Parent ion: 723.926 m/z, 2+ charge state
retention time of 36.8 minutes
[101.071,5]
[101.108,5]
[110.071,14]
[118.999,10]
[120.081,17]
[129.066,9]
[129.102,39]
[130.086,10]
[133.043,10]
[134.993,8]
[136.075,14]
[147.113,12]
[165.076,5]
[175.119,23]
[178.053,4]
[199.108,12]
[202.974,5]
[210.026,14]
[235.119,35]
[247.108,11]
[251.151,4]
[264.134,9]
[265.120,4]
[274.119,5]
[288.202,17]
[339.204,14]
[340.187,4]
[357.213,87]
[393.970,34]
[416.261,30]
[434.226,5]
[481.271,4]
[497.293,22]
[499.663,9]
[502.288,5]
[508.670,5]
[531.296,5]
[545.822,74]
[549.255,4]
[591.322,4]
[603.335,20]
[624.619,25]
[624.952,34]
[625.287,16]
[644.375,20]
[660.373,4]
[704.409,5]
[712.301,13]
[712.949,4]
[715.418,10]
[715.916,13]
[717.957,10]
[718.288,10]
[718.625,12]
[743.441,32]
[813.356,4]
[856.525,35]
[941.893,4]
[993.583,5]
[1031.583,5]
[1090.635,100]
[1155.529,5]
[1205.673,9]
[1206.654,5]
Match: KLDPHLVLDQLR (99%)
Elemental formula: C65H111N19O18
Calculated monoisotopic mass: 1445.8354 Da
Share of listed intensity explained: 59%
Bond coverage: 9 of 11
Observed mass: 1445.837 Da
Ions assigned:
175.12: y1
288.20: y2
416.26: y3
644.38: y5
743.44: y6
856.53: y7
993.58: y8
497.29: y8²⁺
1090.64: y9
545.82: y9²⁺
1205.67: y10
603.34: y10²⁺
357.21: b3
591.32: b5
704.41: b6
1031.58: b9
339.20: b3-H2O
340.19: b3-NH3
101.11: a1
715.42: precursor-NH3²⁺
235.12: internal-PH
251.15: internal-HL
101.07: imm Q
110.07: imm H
715.92: precursor-NH3²⁺+i

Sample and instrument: The sample was sourced from Homo sapiens. Conditions of this sample: strain: HUVEC; material: endothelial cell lysate immunoprecipitate; genotype: p130Cas 15F mutant overexpression; treatment: untreated; time: 0 min; extract: p130Cas IP; method: nanoLC-MS/MS Q Exactive, label-free DDA. The fragments were produced by HCD.